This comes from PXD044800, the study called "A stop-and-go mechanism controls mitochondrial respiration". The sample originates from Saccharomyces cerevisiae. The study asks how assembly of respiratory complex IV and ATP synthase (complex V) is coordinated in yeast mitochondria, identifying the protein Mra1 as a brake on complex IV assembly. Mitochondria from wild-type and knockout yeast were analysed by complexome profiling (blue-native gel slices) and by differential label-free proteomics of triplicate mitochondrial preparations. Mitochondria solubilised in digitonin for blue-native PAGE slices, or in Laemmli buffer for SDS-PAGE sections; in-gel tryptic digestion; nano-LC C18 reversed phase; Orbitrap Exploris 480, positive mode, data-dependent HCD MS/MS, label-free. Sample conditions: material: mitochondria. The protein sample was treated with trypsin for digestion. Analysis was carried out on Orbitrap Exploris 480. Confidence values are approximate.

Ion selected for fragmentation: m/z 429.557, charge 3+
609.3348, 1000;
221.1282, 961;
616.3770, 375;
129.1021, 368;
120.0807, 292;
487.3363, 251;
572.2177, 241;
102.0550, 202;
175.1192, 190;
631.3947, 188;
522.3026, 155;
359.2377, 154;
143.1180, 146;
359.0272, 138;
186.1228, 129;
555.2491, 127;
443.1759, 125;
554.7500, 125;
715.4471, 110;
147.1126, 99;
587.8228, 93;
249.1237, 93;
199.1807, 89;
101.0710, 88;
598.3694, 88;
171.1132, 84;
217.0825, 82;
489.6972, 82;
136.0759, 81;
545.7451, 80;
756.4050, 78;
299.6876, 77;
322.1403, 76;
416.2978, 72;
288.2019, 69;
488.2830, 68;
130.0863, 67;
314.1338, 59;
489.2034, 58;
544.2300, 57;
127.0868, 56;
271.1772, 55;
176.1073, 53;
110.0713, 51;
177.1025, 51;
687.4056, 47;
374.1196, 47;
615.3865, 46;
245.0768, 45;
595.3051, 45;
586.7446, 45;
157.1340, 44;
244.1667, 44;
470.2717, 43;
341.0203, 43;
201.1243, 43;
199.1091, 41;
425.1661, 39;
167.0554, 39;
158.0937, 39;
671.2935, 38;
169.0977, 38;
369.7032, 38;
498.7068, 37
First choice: PTDEEVEAIRK (high)
Modifications: none
Molecular formula: C54H91N15O21
Calculated mass: 1285.6514 Da
Explained intensity: 32%
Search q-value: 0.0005
Protein: Mitochondrial inner membrane m-AAA protease component YTA12 (YTA12, P40341)
Position in protein: 65-75
Organism: Saccharomyces cerevisiae
Order not fixed by the main ion series: I9-R10
Interpreted peaks: immonium E (102.06) | y1-H2O (129.10) | y1-NH3 (130.09) | y1 (147.11) | a2 (171.11) | b2 (199.11) | y4(2+) (244.17) | y5-H2O(2+) (299.69) | b3 (314.13) | internal-DEE (374.12) | y3 (416.30) | b4-H2O (425.17) | b4 (443.18) | internal-EAIR (470.27) | y4 (487.34) | b5 (572.22) | y10(2+) (595.31) | y5-H2O (598.37) | y5 (616.38) | b6 (671.29) | y6 (715.45)